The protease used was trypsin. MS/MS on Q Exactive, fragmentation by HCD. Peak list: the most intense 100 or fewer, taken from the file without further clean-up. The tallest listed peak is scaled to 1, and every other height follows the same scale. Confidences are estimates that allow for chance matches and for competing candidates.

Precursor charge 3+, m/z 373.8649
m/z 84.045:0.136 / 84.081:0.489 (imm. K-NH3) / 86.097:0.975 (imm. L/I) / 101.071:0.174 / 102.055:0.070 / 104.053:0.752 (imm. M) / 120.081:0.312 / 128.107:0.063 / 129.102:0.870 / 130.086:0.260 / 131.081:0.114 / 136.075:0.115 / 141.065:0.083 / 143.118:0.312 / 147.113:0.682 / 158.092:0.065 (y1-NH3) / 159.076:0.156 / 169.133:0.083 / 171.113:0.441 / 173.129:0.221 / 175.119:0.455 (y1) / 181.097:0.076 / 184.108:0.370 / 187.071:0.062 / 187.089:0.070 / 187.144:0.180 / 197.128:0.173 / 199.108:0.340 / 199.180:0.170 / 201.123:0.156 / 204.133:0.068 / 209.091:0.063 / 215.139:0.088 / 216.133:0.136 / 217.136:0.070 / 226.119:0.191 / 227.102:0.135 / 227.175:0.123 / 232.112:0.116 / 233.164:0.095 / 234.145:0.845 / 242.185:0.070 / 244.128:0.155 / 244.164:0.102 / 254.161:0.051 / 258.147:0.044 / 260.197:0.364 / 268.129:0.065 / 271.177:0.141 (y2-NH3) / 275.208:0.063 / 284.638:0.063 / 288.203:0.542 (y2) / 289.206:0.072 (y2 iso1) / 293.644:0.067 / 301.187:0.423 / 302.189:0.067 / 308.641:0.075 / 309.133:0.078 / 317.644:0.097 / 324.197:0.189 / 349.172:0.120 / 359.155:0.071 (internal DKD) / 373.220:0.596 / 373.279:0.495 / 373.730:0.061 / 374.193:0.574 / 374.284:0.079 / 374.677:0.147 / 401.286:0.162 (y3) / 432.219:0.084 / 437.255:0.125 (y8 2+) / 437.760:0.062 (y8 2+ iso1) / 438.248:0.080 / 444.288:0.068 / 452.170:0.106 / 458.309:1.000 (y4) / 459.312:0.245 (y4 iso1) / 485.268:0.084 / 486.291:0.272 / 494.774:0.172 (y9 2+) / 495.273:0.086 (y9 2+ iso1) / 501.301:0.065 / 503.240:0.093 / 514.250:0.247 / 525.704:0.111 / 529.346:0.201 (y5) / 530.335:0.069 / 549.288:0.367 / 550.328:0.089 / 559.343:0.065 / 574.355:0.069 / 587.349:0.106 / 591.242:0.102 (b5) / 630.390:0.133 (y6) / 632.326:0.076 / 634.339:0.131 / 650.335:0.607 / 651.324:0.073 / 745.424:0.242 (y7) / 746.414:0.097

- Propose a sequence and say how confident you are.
  MDKDTAGLLR
Reliability: 0.99